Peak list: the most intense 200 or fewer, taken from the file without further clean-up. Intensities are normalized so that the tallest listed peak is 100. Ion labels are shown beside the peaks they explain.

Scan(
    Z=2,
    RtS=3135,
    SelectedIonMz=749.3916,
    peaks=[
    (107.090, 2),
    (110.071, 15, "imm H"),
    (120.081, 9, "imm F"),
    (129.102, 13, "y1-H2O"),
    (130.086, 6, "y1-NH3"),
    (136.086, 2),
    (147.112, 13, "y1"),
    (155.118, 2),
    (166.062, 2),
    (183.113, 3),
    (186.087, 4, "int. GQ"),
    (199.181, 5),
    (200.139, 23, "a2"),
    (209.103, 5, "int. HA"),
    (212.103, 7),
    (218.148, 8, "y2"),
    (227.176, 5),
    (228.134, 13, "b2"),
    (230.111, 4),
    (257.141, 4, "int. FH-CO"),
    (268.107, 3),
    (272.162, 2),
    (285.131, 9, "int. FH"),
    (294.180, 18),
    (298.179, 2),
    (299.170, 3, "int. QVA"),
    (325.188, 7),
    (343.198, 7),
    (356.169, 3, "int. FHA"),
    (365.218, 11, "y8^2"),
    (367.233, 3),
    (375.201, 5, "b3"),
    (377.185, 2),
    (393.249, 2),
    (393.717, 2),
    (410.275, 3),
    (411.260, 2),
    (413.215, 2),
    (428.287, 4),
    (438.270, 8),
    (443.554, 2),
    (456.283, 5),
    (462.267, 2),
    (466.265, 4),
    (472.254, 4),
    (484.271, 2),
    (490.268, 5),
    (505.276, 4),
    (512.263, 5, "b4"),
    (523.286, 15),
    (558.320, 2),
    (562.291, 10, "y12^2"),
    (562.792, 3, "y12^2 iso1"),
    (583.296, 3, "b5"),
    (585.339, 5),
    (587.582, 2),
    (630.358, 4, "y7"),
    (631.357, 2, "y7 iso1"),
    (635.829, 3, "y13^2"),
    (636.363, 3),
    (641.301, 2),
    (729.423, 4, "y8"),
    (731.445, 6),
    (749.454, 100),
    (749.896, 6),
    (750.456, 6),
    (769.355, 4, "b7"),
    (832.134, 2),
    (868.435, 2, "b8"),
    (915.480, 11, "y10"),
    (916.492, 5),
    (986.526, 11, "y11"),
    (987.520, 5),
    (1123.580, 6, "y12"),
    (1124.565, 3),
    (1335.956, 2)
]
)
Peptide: NIFHAGEVGAGQVAK (firm)
Modifications: none
Elemental formula: C66H104N20O20
Precursor error: -3.3 ppm
Bond coverage: 8 of 14
Order not shown by the fragments: N1-I2, G6-E7, G9-V13

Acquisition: Digestion protease: trypsin. Run on Q Exactive, fragmented with HCD.